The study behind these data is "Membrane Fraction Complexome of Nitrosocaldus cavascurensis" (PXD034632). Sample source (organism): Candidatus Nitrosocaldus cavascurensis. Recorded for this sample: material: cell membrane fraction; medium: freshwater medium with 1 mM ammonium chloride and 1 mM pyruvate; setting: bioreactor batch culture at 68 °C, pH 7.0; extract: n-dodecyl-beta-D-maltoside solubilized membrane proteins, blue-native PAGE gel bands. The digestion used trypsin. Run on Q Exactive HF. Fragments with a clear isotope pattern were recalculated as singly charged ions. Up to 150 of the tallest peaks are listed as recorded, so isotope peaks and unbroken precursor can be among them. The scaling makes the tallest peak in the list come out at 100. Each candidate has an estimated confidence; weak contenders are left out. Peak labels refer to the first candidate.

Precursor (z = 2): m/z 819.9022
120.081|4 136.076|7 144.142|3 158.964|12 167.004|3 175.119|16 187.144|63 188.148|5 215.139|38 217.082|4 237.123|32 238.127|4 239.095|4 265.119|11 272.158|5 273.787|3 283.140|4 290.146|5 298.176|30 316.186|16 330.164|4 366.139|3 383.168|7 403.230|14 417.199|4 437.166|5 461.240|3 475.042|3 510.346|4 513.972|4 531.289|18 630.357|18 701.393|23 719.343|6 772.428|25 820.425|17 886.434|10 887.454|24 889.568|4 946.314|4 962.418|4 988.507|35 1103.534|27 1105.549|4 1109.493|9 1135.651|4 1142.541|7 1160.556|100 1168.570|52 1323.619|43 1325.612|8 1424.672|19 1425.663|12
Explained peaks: imm(Y) at 136.08 | y1 at 175.12 | a2 at 187.14 | a2 iso1 at 188.15 | b2 at 215.14 | internal DT at 217.08 | internal TY-28 at 237.12 | internal TY-28 iso1 at 238.13 | internal TY at 265.12 | y2 at 290.15 | b3-18 at 298.18 | b3 at 316.19 | y3 at 403.23 | internal TYGD at 437.17 | b4-18 at 461.24 | y4 at 531.29 | y5 at 630.36 | y6 at 701.39 | y7 at 772.43 | y8 at 887.45 | y9 at 988.51 | y10 at 1103.53 | y11-18 at 1142.54 | y11 at 1160.56 | y12 at 1323.62 | y13 at 1424.67
Interpretation: TLTYGDTDAAVQLDR 99%
Formula: C69H111N19O27
Theoretical neutral mass: 1637.7897 Da
Precursor mass error: +0.1 ppm
Share of listed intensity explained: 75%
Backbone bonds with an ion: 13 of 14
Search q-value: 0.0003
Source protein: Putative Surface associated S-layer protein (NCAV_0187, A0A2K5AP30)
Organism: Candidatus Nitrosocaldus